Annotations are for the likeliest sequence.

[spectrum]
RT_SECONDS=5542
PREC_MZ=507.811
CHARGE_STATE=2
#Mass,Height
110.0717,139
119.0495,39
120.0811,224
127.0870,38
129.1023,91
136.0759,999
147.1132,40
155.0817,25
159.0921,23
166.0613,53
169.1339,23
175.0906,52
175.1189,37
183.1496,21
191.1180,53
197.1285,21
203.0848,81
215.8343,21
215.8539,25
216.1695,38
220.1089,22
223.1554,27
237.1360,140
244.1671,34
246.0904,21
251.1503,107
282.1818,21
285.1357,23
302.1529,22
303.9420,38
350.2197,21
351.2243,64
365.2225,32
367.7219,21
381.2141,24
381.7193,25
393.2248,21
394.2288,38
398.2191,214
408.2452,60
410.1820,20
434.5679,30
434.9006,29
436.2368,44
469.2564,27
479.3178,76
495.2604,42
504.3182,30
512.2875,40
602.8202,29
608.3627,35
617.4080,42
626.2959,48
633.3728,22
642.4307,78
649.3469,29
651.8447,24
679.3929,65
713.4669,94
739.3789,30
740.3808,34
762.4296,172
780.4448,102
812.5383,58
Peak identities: 175.0906 a2 | 175.1189 y1 | 203.0848 b2 | 302.1529 b3 | 642.4307 y6 | 713.4669 y7 | 812.5383 y8
First choice: AMVAGLALLR 90%
Chemical formula: C45H83N13O11S | From protein: eEF1A lysine and N-terminal methyltransferase (Mettl13, Q91YR5) | Residues: 477-486 | Stretches of unproven order: A1-M2, G5-L9

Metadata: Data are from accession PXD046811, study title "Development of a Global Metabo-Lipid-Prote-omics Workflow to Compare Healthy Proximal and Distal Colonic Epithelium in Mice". Sample organism: Mus musculus. Sample details: genotype: wild type; health: healthy. Protein digestion was performed with trypsin. The instrument in this experiment was Q Exactive HF-X; ions were fragmented by HCD.